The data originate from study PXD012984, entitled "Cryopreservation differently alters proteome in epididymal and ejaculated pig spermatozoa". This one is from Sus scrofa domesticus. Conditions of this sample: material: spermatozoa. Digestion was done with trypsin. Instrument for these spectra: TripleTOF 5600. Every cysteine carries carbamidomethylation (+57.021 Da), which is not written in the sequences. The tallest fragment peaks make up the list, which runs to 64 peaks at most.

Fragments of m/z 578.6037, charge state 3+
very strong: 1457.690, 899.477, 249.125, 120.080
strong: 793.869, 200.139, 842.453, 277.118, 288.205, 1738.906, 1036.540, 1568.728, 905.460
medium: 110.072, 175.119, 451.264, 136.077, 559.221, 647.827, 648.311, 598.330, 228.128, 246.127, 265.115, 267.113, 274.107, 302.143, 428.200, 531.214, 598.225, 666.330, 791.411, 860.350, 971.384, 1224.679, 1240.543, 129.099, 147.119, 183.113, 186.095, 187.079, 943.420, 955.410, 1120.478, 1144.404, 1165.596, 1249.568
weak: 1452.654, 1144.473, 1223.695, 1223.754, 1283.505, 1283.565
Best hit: FEYEEHGPFFLYR - confident, 98%
Mods: none
Precursor mass error: +0.4 ppm
Intensity explained: 65%
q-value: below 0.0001
Protein match: Actin-like protein 7A (ACTL7A, A0A8D1FNL3)
Protein positions: 424-436
Taxon: Sus scrofa
Order not fixed by the main ion series: P8-F9, L11-Y12
Explained peaks:
* 175.12 = y1
* 451.26 = y3
* 598.33 = y4
* 842.45 = y6
* 899.48 = y7
* 1036.54 = y8
* 1165.60 = y9
* 647.83 = y10++
* 1457.69 = y11
* 793.87 = y12++
* 277.12 = b2
* 1568.73 = y12-H2O
* 971.38 = b8-H2O
* 249.13 = a2
* 110.07 = imm(H)
* 120.08 = imm(F)
* 136.08 = imm(Y)